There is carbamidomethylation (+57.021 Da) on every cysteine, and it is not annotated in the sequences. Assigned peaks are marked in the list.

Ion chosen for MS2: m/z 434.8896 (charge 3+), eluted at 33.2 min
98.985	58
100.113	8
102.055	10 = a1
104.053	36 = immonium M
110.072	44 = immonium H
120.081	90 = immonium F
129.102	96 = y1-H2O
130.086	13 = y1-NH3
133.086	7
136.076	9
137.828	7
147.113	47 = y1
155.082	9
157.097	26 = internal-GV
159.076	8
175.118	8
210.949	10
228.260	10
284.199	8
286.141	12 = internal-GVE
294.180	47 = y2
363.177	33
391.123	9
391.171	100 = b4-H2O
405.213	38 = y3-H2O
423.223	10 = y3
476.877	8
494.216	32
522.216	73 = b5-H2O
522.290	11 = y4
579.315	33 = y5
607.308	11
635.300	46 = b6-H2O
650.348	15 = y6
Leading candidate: EAAHMLAGVEFK (0.99)
PTMs: none
Chemical formula: C58H91N15O17S
Calculated monoisotopic mass: 1301.6438 Da
Precursor mass error: +2.4 ppm
Share of listed intensity explained: 76%
Bonds covered: 6 of 11
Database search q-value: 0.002
Order not fixed by the main ion series: E1-L6

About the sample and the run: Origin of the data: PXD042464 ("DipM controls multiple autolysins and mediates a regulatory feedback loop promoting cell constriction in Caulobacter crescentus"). This one is from Caulobacter vibrioides. Formaldehyde-crosslinked cells grown in M2G with xylose were lysed (French press, Triton X-100), anti-FLAG magnetic bead pull-down, on-bead trypsin digestion, C18 cleanup, LC-MS/MS on Q Exactive Plus. Recorded for this sample: strain: NA1000 derivative; material: cells; extract: anti-FLAG co-immunoprecipitation after formaldehyde crosslinking. The digestion used trypsin. Instrument = Q Exactive Plus; fragmentation = HCD.